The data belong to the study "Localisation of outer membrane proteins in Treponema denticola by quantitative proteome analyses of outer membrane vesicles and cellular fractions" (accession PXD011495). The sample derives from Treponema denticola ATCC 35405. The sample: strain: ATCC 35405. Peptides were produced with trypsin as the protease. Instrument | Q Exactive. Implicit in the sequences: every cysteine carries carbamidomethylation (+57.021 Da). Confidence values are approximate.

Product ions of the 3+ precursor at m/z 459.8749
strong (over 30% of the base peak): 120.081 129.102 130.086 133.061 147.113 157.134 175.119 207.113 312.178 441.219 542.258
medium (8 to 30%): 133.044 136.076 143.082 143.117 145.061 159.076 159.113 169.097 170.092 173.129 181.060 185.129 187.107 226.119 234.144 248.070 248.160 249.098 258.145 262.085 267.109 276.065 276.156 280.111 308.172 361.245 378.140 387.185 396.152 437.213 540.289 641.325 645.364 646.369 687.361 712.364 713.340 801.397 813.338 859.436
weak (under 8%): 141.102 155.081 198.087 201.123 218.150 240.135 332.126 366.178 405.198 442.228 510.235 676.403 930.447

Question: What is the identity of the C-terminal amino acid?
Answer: K, lysine.

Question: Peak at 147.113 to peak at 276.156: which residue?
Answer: Subtraction gives 129.043, which matches the residue mass of glutamate (E) (129.043).

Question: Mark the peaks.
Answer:
m/z 147.113: y1
m/z 276.156: y2
m/z 405.198: y3
m/z 542.258: y4
m/z 641.325: y5
m/z 712.364: y6
m/z 859.436: y7
m/z 510.235: y8(2+)
m/z 145.061: b2
m/z 129.102: y1-H2O
m/z 130.086: y1-NH3
m/z 258.145: y2-H2O
m/z 387.185: y3-H2O
m/z 226.119: b3-H2O
m/z 308.172: int. AVH
m/z 366.178: int. VHE
m/z 378.140: int. HEE-H2O
m/z 396.152: int. HEE
m/z 437.213: int. AVHE
m/z 120.081: immonium F
m/z 133.044: immonium C(cam)

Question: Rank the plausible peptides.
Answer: GSVDCFAVHEEK - very high
Likely interfering peptide: AINM(ox)ENFVEHR (3+), giving y1 175.119, b2 185.129, y2 312.178, y3 441.219, y4 540.289, y5 687.361, y6 801.397, y7 930.447